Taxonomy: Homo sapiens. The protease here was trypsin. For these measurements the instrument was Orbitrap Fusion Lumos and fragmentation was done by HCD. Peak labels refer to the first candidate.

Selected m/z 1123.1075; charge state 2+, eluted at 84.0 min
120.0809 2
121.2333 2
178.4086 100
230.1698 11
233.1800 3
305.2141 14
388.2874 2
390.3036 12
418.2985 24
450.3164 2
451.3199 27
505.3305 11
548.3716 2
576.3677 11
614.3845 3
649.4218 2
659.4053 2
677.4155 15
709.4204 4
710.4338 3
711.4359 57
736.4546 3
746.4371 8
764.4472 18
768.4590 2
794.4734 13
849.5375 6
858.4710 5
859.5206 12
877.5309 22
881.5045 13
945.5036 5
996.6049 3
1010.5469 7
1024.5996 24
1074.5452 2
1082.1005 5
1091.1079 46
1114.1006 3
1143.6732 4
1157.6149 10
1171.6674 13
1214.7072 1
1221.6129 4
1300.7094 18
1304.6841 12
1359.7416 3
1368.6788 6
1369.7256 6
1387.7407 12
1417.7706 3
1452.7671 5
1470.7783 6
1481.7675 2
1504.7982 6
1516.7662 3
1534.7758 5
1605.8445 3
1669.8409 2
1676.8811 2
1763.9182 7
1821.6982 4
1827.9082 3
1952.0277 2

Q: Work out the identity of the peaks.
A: y1 at 451.3199, y2 at 614.3845, y3 at 711.4359, y4 at 858.4710, y5 at 945.5036, y6 at 1074.5452, y7 at 1221.6129, y8 at 1368.6788, y9 at 1481.7675, y11 at 1669.8409, y13 at 1827.9082, b1 at 418.2985, b2 at 505.3305, b3 at 576.3677, b4 at 677.4155, b5 at 764.4472, b6 at 877.5309, b7 at 1024.5996, b8 at 1171.6674, b9 at 1300.7094, b10 at 1387.7407, b11 at 1534.7758, y4-64 at 794.4734, y5-64 at 881.5045, y6-64 at 1010.5469, y7-64 at 1157.6149, y8-64 at 1304.6841, y9-64 at 1417.7706, y10-64 at 1504.7982, y11-64 at 1605.8445, y12-64 at 1676.8811, y13-64 at 1763.9182, b4-18 at 659.4053, b5-18 at 746.4371, b6-18 at 859.5206, b10-18 at 1369.7256, b11-64 at 1470.7783, b11-18 at 1516.7662, a1 at 390.3036, a3 at 548.3716, a4 at 649.4218, a5 at 736.4546, a6 at 849.5375, a7 at 996.6049, a8 at 1143.6732, a10 at 1359.7416, precursor-64^2 at 1091.1079, precursor-18^2 at 1114.1006, imm. F at 120.0809, intact tag at 305.2141

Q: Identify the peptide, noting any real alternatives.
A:
#1 [TMTpro]-ISATSIFFESM[Oxidation]PYK[TMTpro]: 99%

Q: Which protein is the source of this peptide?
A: Serine hydroxymethyltransferase, cytosolic (SHMT1, P34896), residues 160 to 173 (shared; other genes: 1).

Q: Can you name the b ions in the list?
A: b1, b2, b3, b4, b5, b6, b7, b8, b9, b10 and b11.

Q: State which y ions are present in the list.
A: y1, y2, y3, y4, y5, y6, y7, y8, y9, y11 and y13.

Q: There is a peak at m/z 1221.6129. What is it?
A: That's y7 at m/z 1221.6129, in other words the last 7 residues (FESMPYK), charge 1+.